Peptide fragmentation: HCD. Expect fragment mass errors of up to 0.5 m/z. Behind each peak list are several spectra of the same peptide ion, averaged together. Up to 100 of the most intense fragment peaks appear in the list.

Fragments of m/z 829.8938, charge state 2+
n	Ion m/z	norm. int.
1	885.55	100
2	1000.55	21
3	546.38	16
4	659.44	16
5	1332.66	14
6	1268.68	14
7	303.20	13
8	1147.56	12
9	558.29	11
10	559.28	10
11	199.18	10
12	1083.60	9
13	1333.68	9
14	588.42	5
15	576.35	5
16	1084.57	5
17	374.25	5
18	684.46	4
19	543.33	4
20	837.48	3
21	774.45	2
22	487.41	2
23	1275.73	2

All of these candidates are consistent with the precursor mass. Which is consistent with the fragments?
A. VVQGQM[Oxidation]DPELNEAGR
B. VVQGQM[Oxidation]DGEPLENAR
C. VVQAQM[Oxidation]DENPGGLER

Answer A: VVQGQM[Oxidation]DPELNEAGR. Matching b and y ions: 10 for A, 8 for B and 2 for C.

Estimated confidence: near certain, 99%
Fragment assignments:
  199.18 b2
  303.20 y3
  546.38 y5
  659.44 y6 or b6
  774.45 b7
  885.55 y8
  1000.55 y9 or b9
  1147.56 y10
  1275.73 y11
  1332.66 y12
  1333.68 y12 isotope